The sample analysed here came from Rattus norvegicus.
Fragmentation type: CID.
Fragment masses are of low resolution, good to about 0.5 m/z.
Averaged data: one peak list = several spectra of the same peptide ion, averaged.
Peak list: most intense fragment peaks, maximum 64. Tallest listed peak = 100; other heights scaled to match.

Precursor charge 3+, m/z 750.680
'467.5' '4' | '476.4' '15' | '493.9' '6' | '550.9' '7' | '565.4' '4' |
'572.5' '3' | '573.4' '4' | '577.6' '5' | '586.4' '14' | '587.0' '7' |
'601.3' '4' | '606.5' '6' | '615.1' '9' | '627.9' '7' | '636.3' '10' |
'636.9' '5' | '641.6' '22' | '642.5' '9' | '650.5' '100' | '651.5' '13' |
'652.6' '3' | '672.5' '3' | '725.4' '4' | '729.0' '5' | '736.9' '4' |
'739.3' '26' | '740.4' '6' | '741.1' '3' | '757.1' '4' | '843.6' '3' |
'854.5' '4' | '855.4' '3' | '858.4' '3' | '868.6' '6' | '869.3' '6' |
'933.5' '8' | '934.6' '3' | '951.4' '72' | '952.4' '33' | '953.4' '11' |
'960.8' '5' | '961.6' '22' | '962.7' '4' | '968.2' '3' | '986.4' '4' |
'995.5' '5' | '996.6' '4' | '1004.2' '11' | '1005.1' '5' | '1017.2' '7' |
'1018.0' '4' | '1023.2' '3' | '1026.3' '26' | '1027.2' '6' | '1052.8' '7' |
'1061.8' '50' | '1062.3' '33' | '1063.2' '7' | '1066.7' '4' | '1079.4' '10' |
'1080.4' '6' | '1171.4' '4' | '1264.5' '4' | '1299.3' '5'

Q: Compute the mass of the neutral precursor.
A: It comes to 2249.018 Da, via (m/z − 1.00728) × 3.

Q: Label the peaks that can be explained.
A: 565.4 [y5], 739.3 [y7 +SS], 951.4 [y9 +PD], 476.4 [y9^2], 1079.4 [y11 +GA], 1264.5 [y14 +GGA], 868.6 [y18^2], 961.6 [y20^2 +GE], 1061.8 [y22^2 +AE], 986.4 [b9], 550.9 [b11^2 +GG], 1171.4 [b12 +A], 586.4 [b12^2], 615.1 [b13^2 +G], 650.5 [b14^2 +A], 1004.2 [b21^2], 1026.3 [y21^2 or b10-NH3], 740.4 [y7 isotope], 952.4 [y9 isotope], 1080.4 [y11 isotope]

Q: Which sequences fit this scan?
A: KAEGEREGEGGAGAPDSSSFSPK
Est. probability: 0.99
Could also be: none

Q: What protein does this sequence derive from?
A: Microtubule-associated protein 1A (Map1a, P34926), residues 1877 to 1899.

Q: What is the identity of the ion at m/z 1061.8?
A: The peak at m/z 1061.8 belongs to y22^2, i.e. the last 22 residues (AEGEREGEGGAGAPDSSSFSPK), charge 2+.

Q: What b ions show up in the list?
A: b9, b11, b12, b13, b14 and b21.